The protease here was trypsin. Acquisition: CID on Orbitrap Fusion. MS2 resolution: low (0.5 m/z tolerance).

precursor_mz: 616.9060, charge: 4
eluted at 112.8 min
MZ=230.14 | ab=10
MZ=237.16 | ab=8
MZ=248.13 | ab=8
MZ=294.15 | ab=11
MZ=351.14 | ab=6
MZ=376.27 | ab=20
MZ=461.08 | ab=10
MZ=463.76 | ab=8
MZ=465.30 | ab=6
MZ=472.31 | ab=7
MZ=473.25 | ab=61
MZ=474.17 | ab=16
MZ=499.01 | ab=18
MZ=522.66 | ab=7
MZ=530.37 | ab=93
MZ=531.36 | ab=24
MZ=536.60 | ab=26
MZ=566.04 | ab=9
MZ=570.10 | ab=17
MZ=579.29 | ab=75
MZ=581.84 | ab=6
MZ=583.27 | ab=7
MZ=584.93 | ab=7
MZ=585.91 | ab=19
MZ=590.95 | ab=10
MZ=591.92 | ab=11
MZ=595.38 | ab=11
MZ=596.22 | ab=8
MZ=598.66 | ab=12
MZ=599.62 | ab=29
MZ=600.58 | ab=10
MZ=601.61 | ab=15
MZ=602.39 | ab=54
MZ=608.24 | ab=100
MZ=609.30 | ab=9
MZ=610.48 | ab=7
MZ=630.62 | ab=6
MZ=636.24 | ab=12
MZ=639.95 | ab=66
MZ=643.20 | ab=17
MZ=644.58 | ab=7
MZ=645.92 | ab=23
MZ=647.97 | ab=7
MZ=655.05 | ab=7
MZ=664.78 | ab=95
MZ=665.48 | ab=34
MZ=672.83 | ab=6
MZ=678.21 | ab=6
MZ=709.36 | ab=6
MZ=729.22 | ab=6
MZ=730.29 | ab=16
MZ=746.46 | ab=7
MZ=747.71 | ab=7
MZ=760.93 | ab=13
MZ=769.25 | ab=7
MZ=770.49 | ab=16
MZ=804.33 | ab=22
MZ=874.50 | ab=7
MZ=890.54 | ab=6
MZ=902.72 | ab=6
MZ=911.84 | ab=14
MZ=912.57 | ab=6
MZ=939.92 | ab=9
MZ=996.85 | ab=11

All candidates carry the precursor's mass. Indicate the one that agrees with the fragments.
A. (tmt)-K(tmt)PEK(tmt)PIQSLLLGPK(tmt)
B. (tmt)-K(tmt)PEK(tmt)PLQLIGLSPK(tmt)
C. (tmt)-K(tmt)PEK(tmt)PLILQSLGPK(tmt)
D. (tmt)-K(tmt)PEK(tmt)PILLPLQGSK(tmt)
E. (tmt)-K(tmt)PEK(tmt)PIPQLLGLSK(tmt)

Answer: C
How many b and y ions does each candidate match? 17 for A, 14 for B, 22 for C, 12 for D and 10 for E.

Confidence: confident
Fragment ions:
- 608.24: b10+++
- 664.78: b12+++
- 530.37: y3
- 579.29: b9+++
- 473.25: y2
- 599.62: y9++
- 536.60: b8+++
- 531.36: y3 13C
- 645.92: b11+++
- 804.33: b8++
- 376.27: y1
- 585.91: b4++
- 643.20: y4
- 730.29: y5
- 474.17: y2 13C
- 911.84: b10++
- 294.15: b1++
- 996.85: b12++
- 939.92: y13++
- 237.16: y2++
- 647.97: y10++
- 747.71: b7++